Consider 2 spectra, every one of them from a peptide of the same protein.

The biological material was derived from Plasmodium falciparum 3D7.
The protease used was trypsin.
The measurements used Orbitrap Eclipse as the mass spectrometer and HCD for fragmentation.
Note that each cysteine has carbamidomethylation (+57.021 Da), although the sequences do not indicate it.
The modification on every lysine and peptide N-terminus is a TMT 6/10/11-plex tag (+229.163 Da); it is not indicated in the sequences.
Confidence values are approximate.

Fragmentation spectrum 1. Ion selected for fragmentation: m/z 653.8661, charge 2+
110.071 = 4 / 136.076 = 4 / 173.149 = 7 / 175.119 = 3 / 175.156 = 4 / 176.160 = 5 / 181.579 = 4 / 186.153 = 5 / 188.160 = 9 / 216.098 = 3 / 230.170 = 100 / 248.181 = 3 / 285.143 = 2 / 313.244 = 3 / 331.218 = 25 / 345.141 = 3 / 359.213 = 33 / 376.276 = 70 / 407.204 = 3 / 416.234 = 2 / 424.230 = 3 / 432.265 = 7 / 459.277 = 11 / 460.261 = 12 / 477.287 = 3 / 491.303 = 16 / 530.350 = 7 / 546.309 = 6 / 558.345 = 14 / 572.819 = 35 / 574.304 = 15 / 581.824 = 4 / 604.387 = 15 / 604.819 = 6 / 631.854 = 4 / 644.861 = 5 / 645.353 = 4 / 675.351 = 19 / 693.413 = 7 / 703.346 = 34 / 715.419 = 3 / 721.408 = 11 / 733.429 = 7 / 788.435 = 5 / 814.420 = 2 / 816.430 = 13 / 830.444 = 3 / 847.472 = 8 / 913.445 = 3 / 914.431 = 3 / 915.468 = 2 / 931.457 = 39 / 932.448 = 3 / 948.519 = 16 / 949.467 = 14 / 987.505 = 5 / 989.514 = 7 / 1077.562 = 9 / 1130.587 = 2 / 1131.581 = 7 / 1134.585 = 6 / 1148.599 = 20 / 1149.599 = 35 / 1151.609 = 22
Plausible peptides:
1. ETNELDK (0.99)
Marked peaks: 376.28 = y1 | 491.30 = y2 | 604.39 = y3 | 733.43 = y4 | 847.47 = y5 | 948.52 = y6 | 359.21 = b1 | 460.26 = b2 | 574.30 = b3 | 703.35 = b4 | 816.43 = b5 | 931.46 = b6 | 715.42 = y4-H2O | 830.44 = y5-NH3 | 913.45 = b6-H2O | 914.43 = b6-NH3 | 331.22 = a1 | 432.27 = a2 | 546.31 = a3 | 675.35 = a4 | 788.44 = a5 | 644.86 = precursor-H2O++ | 645.35 = precursor-NH3++ | 216.10 = int TN | 345.14 = int TNE | 230.17 = tag ion

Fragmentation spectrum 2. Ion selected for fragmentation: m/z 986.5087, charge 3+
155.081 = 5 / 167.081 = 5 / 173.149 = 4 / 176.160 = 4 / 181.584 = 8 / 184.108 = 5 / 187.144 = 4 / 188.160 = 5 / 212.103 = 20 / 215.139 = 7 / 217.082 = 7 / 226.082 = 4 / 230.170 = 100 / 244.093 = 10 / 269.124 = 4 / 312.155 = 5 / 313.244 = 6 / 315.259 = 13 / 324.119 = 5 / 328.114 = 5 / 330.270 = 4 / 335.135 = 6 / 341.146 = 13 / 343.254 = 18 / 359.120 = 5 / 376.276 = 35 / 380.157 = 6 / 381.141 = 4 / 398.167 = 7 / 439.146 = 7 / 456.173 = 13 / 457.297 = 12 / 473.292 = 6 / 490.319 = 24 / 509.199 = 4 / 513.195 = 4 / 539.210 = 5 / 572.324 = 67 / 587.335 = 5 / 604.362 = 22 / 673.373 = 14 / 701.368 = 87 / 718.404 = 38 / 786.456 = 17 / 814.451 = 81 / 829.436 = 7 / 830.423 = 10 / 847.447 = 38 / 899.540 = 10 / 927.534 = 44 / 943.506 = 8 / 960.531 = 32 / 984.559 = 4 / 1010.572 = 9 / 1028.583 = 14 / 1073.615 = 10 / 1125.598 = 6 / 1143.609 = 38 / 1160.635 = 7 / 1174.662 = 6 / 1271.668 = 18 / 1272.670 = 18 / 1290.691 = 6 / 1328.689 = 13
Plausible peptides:
1. INDELLTDQGPNEDTLLENNNK (0.99)
Marked peaks: 376.28 = y1 | 490.32 = y2 | 604.36 = y3 | 718.40 = y4 | 847.45 = y5 | 960.53 = y6 | 1073.62 = y7 | 1174.66 = y8 | 343.25 = b1 | 457.30 = b2 | 572.32 = b3 | 701.37 = b4 | 814.45 = b5 | 927.53 = b6 | 1028.58 = b7 | 1143.61 = b8 | 1271.67 = b9 | 1328.69 = b10 | 473.29 = y2-NH3 | 587.34 = y3-NH3 | 829.44 = y5-H2O | 830.42 = y5-NH3 | 943.51 = y6-NH3 | 1272.67 = y9-NH3 | 1010.57 = b7-H2O | 1125.60 = b8-H2O | 315.26 = a1 | 673.37 = a4 | 786.46 = a5 | 899.54 = a6 | 155.08 = int GP | 184.11 = int PN-CO | 187.14 = int LT-CO | 212.10 = int PN | 215.14 = int LT | 217.08 = int TD | 244.09 = int DQ | 269.12 = int GPN | 341.15 = int PNE | 359.12 = int NDE | 398.17 = int DQGP | 456.17 = int PNED | 230.17 = tag ion

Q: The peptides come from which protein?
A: Rhoptry-associated membrane antigen (PF3D7_0707300, C0H4M0).

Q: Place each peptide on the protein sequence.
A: ETNELDK (728-734), INDELLTDQGPNEDTLLENNNK (735-756).

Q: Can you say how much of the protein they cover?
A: The protein has 861 residues and they cover 29 of them (3%).